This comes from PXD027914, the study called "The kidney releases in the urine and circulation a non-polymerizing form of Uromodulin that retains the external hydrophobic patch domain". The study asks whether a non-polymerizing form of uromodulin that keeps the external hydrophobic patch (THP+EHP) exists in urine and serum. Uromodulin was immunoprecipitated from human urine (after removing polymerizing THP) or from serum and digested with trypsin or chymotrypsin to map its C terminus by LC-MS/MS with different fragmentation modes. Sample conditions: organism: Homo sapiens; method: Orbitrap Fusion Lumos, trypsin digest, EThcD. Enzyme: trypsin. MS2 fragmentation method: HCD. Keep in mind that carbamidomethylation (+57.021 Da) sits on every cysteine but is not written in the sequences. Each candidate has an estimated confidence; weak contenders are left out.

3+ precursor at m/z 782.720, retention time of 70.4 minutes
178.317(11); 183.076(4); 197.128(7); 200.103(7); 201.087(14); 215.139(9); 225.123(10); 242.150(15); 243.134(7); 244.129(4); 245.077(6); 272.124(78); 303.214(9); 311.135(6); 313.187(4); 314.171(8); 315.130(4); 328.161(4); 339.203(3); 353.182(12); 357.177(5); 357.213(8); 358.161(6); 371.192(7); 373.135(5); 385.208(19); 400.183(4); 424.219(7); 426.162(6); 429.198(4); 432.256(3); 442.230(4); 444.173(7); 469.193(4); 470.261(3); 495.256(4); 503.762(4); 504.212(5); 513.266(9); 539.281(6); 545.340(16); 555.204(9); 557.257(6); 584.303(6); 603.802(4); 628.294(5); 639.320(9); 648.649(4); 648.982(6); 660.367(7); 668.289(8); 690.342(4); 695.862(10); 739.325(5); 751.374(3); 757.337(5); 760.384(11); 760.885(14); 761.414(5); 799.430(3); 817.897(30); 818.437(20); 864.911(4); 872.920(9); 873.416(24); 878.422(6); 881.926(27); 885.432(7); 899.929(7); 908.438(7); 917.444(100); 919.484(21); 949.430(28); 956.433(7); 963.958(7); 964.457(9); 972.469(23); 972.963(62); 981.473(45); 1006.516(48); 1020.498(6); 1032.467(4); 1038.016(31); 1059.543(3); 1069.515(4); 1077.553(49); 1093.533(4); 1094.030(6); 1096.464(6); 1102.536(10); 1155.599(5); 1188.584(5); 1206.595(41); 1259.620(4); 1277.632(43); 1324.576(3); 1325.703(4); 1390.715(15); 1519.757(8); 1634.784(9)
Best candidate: AAELQAQDELAEASTGTDLERK, high
Modifications: none
Bonds covered: 19 of 21
Measured neutral mass: 2345.138 Da
Fragment matches:
303.214,y2
432.256,y3
545.340,y4
660.367,y5
761.414,y6
818.437,y7
919.484,y8
1006.516,y9
503.762,y9²⁺
1077.553,y10
539.281,y10²⁺
1206.595,y11
603.802,y11²⁺
1277.632,y12
639.320,y12²⁺
1390.715,y13
695.862,y13²⁺
1519.757,y14
760.384,y14²⁺
1634.784,y15
817.897,y15²⁺
881.926,y16²⁺
917.444,y17²⁺
981.473,y18²⁺
1038.016,y19²⁺
1102.536,y20²⁺
272.124,b3
385.208,b4
513.266,b5
584.303,b6
956.433,b9
1069.515,b10
1059.543,y10-H2O
1188.584,y11-H2O
1259.620,y12-H2O
751.374,y14-H2O²⁺
872.920,y16-H2O²⁺
873.416,y16-NH3²⁺
908.438,y17-H2O²⁺
972.469,y18-H2O²⁺
972.963,y18-NH3²⁺
1093.533,y20-H2O²⁺
1094.030,y20-NH3²⁺
495.256,b5-H2O
244.129,a3
357.213,a4
183.076,int(AE-H2O)
200.103,int(QA)
201.087,int(AE)
215.139,int(EL-CO)
225.123,int(EL-H2O)
242.150,int(LQ)
243.134,int(EL)
245.077,int(DE)
313.187,int(LQA)
314.171,int(AEL)
315.130,int(AQD)
328.161,int(QAQ)
353.182,int(ELQ-H2O)
358.161,int(DEL)
371.192,int(ELQ)
373.135,int(QDE)
429.198,int(DELA)
442.230,int(AELQ)
444.173,int(AQDE)
760.885,y14²⁺ iso1